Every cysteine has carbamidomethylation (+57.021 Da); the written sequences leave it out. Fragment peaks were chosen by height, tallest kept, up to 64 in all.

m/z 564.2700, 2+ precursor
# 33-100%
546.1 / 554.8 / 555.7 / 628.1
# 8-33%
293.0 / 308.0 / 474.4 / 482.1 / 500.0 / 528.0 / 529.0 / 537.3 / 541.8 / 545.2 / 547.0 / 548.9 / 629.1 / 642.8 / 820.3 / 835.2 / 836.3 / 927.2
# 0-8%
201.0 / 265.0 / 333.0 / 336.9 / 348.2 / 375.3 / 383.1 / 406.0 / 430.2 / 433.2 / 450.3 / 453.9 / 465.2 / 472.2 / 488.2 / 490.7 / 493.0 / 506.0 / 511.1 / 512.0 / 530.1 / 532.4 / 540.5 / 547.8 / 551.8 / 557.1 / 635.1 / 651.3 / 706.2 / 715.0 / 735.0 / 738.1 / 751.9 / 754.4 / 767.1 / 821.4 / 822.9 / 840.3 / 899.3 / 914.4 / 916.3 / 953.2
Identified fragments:
ion	m/z
b2	308.0
y3	375.3
y4	488.2
b4	493.0
precursor-H2O^2	554.8
y7	820.3
y7 M+1	821.4
b7	840.3
b8	953.2
Proposed sequence: FCNAM[+15.9949]ISIR (99%)
Mods: oxidation on M5
Chemical formula: C47H78N14O14S2
Precursor mass error: -0.8 ppm
Matched intensity: 17%
Bond coverage: 6 of 8
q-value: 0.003
Organism: Ceratopteris richardii
Order not shown by the fragments: F1-C2, N3-A4

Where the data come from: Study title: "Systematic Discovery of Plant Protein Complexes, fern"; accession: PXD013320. The sample was prepared from Ceratopteris richardii. Experimental condition: run type: fraction series; material: frond extract; extract: native extract, size exclusion chromatography. The protein sample was treated with trypsin for digestion. Which instrument? Orbitrap Fusion. Low-resolution MS/MS; allow 0.5 m/z on fragment masses.